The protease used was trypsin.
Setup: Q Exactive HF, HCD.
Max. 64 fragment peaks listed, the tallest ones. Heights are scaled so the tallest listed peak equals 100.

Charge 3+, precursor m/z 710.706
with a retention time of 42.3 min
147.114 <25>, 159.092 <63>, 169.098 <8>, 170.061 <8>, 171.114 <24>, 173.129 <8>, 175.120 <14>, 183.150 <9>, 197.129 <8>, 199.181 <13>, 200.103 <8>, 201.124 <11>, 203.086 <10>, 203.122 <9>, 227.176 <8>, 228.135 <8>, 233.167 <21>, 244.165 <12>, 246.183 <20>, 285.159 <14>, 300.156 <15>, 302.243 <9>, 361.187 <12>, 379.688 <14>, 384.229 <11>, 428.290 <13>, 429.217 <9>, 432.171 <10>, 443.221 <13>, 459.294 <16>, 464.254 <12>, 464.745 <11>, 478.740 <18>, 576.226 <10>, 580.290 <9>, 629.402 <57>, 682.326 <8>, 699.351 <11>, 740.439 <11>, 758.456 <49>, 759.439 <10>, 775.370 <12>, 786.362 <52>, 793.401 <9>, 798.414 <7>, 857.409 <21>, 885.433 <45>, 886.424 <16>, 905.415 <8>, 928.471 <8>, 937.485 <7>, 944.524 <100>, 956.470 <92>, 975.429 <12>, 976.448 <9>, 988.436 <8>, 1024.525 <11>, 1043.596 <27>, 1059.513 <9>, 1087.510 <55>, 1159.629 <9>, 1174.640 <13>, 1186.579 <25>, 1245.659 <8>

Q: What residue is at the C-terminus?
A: Lysine, written K.

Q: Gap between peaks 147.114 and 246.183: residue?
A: The residue mass of valine (V) is 99.068, which matches the gap of 99.069.

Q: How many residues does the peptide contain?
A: Peptide length = 19 residues.

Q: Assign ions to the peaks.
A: 944.524: y8+ | 956.470: b9+ | 159.092: imm(W) | 629.402: y6+ | 1087.510: b10+ | 786.362: b7+ | 885.433: b8+ | 1043.596: y9+ | 147.114: y1+ | 1186.579: b11+ | 171.114: int(VA) | 246.183: y2+ | 478.740: b9++ | 459.294: y4+ | 300.156: int(EGL) | 285.159: int(GLN) | 443.221: b8++ | 1174.640: y10+ | 464.254: y8-NH3++ | 740.439: y7-H2O+ | 203.086: int(AM) | 576.226: b5+ | 432.171: b3+ | 1059.513: a10+ | 928.471: a9+ | 173.129: y3++ | 228.135: int(LN) | 1245.659: y11+

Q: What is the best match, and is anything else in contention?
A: YMHSGPIVAMVWEGLNVVK
Probability correct: 99%

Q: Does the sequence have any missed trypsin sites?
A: None.

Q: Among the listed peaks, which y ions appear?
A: y1, y2, y3, y4, y6, y8, y9, y10 and y11.